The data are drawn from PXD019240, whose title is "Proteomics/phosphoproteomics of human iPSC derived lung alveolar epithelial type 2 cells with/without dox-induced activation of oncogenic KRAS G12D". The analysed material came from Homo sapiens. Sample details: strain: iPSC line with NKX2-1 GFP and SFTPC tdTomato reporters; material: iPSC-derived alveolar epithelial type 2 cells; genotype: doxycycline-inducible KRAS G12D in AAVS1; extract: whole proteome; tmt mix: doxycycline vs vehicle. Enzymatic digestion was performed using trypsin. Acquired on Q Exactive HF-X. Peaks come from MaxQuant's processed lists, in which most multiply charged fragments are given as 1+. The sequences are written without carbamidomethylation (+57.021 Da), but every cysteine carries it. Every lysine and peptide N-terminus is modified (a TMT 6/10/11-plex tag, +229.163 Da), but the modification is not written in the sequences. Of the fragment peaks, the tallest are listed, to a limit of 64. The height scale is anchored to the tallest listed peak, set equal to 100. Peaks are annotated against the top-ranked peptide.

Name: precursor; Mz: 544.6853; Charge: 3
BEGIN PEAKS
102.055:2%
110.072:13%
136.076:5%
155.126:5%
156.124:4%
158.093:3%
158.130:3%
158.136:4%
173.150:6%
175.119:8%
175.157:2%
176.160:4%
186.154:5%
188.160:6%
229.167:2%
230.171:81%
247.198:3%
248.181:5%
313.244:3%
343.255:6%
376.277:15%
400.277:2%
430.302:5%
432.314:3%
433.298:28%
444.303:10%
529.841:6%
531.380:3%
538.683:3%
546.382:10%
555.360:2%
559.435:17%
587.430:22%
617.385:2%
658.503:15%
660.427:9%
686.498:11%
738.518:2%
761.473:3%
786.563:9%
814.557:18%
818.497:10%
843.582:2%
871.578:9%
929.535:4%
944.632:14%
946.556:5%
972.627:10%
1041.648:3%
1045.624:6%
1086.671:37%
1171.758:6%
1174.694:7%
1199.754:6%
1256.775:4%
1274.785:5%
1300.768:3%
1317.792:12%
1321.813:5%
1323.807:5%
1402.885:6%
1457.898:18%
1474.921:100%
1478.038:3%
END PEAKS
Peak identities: 376.28 = y1 +K, 433.30 = y2 +G, 546.38 = y3 +L, 660.43 = y4 +N, 761.47 = y5 +T, 818.50 = y6 +G, 946.56 = y7 +Q, 1045.62 = y8 +V, 587.43 = b1 +K, 686.50 = b2 +V, 814.56 = b3 +Q, 871.58 = b4 +G, 972.63 = b5 +T, 1086.67 = b6 +N, 1199.75 = b7 +L, 1256.78 = b8 +G, 929.54 = y7-NH3, 559.44 = a1, 658.50 = a2, 786.56 = a3, 843.58 = a4, 944.63 = a5, 1171.76 = a7, 538.68 = p-H2O 3+, 230.17 = tag ion
Suggested sequence: KVQGTNLGK
How sure: 99%
PTMs: only the fixed ones
Chemical formula: C64[13C]12H133N16[15N]3O19
Monoisotopic mass: 1631.0339 Da
Error: +0.1 ppm
Matched intensity: 55%
Protein: Ribosomal protein S6 kinase beta-2 (RPS6KB2, Q9UBS0)
Protein positions: 86-94
Protein's organism: Homo sapiens
Neutral mass: 1631.034 Da
Residues whose order the peaks leave open: none